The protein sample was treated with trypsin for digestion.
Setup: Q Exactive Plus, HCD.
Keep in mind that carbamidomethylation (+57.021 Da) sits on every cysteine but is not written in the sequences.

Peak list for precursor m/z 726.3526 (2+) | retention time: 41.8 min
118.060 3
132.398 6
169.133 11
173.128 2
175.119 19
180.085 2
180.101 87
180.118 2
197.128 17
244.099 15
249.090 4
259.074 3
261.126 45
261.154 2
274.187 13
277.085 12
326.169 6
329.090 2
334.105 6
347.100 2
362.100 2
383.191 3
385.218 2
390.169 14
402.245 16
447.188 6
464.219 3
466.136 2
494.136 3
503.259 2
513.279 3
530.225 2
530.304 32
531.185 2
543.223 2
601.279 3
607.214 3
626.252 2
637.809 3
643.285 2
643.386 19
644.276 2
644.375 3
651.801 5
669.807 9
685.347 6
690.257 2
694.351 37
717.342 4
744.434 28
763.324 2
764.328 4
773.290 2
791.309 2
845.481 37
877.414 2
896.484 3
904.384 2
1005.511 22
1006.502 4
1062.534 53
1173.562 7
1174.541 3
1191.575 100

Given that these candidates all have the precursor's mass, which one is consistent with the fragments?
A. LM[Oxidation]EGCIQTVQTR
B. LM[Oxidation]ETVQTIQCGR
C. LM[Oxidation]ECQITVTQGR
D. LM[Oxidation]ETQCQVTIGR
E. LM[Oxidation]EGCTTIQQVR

Candidate E. Counting the matched b and y ions gives 11 for A, 6 for B, 6 for C, 6 for D and 16 for E.

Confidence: 0.99
Peak identities:
y1	175.119
b2-CH4SO	197.128
internal M[Oxidation]E-CO	249.090
internal M[Oxidation]E-H2O	259.074
b2	261.126
y2	274.187
internal M[Oxidation]E	277.085
b3-CH4SO	326.169
internal EGC-H2O	329.090
internal M[Oxidation]EG	334.105
internal EGC	347.100
b4-CH4SO	383.191
y3-NH3	385.218
b3	390.169
y3	402.245
b4	447.188
internal M[Oxidation]EGC	494.136
y8^2+	503.259
y4-NH3	513.279
y4	530.304
b5-CH4SO	543.223
b5	607.214
y11-CH4SO^2+	637.809
y5	643.386
y11^2+	669.807
b6-H2O	690.257
precursor-CH4SO^2+	694.351
precursor-H2O^2+	717.342
y6	744.434
b7-H2O	791.309
y7	845.481
b8-H2O	904.384
y8	1005.511
y9	1062.534
y10-H2O	1173.562
y10-NH3	1174.541
y10	1191.575